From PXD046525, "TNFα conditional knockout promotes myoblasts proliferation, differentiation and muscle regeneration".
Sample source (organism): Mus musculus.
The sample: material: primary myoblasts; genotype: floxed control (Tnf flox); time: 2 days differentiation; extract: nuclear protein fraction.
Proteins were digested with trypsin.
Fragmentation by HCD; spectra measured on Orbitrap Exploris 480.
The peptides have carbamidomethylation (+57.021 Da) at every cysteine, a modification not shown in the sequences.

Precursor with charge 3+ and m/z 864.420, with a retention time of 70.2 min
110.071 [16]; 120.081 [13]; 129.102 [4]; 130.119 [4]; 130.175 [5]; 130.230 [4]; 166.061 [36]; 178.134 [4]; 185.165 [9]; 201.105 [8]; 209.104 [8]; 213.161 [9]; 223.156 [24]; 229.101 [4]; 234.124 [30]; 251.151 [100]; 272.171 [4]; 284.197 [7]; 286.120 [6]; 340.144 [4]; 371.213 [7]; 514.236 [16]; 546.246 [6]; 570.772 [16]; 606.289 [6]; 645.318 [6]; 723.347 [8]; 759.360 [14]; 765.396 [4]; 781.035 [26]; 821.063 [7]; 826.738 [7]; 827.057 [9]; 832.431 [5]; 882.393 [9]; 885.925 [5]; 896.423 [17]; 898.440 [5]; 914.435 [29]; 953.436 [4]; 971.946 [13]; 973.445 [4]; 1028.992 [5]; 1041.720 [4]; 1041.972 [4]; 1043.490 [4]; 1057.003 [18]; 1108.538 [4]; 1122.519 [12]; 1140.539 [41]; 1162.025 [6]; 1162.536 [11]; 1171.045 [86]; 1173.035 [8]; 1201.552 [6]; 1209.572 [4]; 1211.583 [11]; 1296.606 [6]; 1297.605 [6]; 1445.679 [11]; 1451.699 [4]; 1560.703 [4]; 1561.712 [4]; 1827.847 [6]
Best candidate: LHPMGIDGPIDSFAPFHNVNCPR
Probability correct: 0.90
Modified residues: only the fixed ones
Calculated mass: 2590.2209 Da
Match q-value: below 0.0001
Protein: Cleavage and polyadenylation specificity factor subunit 1 (Cpsf1, Q9EPU4)
Protein's organism: Mus musculus
Measured neutral mass: 2590.238 Da
Ions assigned: imm(H) 110.071, imm(F) 120.081, int PM-CO 201.105, a_2 223.156, int PM 229.101, b_2 251.151, y_2 272.171, int PMG 286.120, int PMGID 514.236, y_4 546.246, y_9++ 570.772, y_10++ 606.289, y_5 645.318, y_12++ 723.347, y_6 759.360, y_21+++ 781.035, y_15++ 885.925, y_7 896.423, y_16++ 914.435, y_17++ 971.946, y_8 1043.490, y_19++ 1057.003, y_20++ 1122.519, y_9 1140.539, y_21-H2O++ 1162.025, y_21-NH3++ 1162.536, y_21++ 1171.045, y_10 1211.583, y_12 1445.679, b_14 1451.699, y_13 1560.703, y_13 isotope 1561.712, y_16 1827.847